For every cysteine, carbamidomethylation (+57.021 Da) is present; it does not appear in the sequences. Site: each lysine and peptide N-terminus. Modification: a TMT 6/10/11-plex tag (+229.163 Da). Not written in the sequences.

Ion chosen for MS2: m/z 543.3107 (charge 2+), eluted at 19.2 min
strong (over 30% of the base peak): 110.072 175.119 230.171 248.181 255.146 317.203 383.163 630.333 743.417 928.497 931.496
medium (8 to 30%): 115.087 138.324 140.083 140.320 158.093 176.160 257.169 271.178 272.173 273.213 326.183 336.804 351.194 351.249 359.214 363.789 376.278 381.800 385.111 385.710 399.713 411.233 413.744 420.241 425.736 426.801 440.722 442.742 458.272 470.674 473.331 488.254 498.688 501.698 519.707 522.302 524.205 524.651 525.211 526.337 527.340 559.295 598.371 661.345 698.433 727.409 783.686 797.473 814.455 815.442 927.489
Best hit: EEAALAPR [almost certain]
Modifications: only the fixed ones
Elemental formula: C44[13C]4H81N12[15N]O15
Monoisotopic mass: 1084.6080 Da
Cleavages seen: 7 of 7
Protein's organism: Mus musculus
Precursor neutral mass: 1084.607 Da
Order not fixed by the main ion series: none
Peaks accounted for: y1 = 175.12; y2 = 272.17; y6 = 598.37; y7 = 727.41; b1 = 359.21; b2 = 488.25; b3 = 559.30; b4 = 630.33; b5 = 743.42; b6 = 814.46; y1-NH3 = 158.09; y2-NH3 = 255.15; y3-NH3 = 326.18; tag ion = 230.17

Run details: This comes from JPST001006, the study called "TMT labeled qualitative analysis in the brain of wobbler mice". Sample origin: Mus musculus. Experimental condition: material: brain; tmt mix: wobbler and wild type; fraction: 12. Proteolysis was carried out with trypsin. Spectra from Q Exactive.